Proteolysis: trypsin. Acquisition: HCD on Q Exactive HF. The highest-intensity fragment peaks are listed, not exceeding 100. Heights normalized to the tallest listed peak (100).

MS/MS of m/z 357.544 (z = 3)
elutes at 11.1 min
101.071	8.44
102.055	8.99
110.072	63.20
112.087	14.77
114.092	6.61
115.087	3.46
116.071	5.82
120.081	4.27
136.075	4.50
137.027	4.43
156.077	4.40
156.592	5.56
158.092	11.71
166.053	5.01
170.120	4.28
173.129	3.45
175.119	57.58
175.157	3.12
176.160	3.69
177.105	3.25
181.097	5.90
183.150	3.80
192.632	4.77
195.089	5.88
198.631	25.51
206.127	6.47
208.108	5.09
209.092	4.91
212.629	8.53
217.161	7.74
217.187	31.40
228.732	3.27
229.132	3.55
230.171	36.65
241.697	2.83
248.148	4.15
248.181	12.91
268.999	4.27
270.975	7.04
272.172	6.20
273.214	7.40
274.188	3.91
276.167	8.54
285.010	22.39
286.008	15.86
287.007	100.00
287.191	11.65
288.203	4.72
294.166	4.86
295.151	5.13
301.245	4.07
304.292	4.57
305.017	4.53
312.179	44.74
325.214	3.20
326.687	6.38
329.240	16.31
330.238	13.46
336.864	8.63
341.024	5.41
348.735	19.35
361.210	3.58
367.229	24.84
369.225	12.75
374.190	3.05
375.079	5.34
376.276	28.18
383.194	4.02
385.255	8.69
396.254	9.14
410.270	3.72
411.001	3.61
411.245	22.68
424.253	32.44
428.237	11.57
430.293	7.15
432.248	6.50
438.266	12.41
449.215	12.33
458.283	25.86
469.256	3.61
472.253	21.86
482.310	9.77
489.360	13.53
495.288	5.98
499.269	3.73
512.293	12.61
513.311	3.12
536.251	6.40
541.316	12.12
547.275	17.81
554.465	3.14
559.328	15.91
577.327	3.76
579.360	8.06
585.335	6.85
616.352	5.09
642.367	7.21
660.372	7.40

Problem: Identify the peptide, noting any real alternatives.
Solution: [TMT6plex]-VETTVHR
Conf.: 99%
Lower-ranked matches: nothing close

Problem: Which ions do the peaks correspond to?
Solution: {"110.072": "H immonium", "175.119": "y1", "312.179": "y2", "230.171": "cleaved tag", "458.283": "b2", "411.245": "y3", "329.240": "b1", "559.328": "b3", "112.087": "R-NH3 immonium", "512.293": "y4", "541.316": "b3-H2O", "158.092": "y1-NH3", "102.055": "E immonium", "660.372": "b4", "642.367": "b4-H2O", "430.293": "a2", "206.127": "y3++", "156.592": "y2++", "295.151": "y2-NH3", "294.166": "y2-H2O", "301.245": "a1"}

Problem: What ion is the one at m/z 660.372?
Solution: Ion b4 is the peak at m/z 660.372: the first 4 residues (VETT), charge 1+.

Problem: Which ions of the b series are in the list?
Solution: b1, b2, b3 and b4.